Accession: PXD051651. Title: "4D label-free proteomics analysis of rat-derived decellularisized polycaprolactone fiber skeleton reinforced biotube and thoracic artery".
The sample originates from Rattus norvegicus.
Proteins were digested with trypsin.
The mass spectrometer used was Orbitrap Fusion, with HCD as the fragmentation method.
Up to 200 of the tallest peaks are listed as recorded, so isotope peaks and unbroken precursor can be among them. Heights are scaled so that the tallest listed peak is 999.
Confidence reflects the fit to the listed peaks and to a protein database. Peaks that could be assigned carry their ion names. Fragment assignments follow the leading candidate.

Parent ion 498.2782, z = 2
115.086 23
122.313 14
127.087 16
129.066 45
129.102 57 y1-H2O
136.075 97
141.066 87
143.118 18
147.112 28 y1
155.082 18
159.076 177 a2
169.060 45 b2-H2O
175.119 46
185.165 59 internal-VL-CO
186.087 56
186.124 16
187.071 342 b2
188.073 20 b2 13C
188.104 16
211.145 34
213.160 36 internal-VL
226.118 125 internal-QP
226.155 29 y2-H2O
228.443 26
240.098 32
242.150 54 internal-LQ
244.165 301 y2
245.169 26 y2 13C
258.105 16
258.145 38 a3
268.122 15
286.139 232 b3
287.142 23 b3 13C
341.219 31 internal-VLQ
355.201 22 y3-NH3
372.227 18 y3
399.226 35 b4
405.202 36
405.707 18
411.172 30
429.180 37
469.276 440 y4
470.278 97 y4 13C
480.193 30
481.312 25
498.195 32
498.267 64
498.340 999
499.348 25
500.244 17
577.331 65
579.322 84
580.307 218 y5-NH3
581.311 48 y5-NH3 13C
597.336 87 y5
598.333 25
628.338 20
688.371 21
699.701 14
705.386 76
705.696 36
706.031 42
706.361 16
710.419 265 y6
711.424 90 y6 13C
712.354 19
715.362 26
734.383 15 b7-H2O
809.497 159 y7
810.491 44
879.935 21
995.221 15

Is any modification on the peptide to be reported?
The answer is no.

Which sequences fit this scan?
GEVLQPQPK
Estimated probability: 0.99
Other candidates: none